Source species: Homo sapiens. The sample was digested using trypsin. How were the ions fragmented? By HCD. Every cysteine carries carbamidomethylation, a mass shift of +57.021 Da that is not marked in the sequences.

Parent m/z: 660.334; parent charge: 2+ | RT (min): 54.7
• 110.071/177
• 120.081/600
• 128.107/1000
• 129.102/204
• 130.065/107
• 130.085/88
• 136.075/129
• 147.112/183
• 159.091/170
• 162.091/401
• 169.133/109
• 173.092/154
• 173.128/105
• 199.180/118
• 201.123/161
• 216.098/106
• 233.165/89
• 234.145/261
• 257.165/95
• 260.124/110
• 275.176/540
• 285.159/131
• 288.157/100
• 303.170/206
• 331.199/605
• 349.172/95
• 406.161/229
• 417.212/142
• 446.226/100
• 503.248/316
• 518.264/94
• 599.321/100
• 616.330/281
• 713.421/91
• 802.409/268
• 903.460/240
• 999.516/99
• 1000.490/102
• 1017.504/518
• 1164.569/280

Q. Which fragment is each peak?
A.
mz,ion
147.112,y1+
234.145,y2+
331.199,y3+
446.226,y4+
503.248,y5+
616.330,y6+
802.409,y7+
903.460,y8+
1017.504,y9+
1164.569,y10+
303.170,b2+
417.212,b3+
518.264,b4+
129.102,y1-H2O+
130.085,y1-NH3+
285.159,b2-H2O+
128.107,a1+
275.176,a2+
216.098,NT internal
120.081,Imm-F
159.091,Imm-W

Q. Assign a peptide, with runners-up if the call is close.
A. [Acetyl]-IFNTWLGDPSK (very strong, 99%)